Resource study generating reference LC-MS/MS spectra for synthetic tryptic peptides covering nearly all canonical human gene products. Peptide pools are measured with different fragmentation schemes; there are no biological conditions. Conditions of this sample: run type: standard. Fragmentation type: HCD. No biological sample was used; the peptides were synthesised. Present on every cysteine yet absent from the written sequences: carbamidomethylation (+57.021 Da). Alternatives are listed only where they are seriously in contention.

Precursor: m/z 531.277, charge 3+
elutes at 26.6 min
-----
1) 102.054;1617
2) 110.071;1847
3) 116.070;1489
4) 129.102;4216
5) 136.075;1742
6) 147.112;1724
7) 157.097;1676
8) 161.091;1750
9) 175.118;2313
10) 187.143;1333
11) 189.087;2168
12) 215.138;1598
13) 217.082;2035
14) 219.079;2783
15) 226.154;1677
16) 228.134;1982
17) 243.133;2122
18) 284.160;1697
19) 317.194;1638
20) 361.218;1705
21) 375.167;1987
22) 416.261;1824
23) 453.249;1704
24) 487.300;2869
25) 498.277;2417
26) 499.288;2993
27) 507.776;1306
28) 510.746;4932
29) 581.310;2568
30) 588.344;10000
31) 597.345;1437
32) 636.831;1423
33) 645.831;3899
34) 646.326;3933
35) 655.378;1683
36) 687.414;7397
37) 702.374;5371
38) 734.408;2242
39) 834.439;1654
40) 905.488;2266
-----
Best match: STLEEQGLHVHSVR
Confidence: 99%
Monoisotopic mass: 1590.8114 Da
Cleavages seen: 8 of 13
Measured neutral mass: 1590.809 Da
Order not fixed by the main ion series: S1-T2, E5-L8, S12-V13
Marked peaks: imm(E) at 102.054, imm(H) at 110.071, a2 at 161.091, y1 at 175.118, b2 at 189.087, b3-H2O at 284.160, y3 at 361.218, y4 at 498.277, y9-H2O 2+ at 507.776, y10 2+ at 581.310, y5 at 597.345, y11-H2O 2+ at 636.831, y11 2+ at 645.831, y12 2+ at 702.374, y6 at 734.408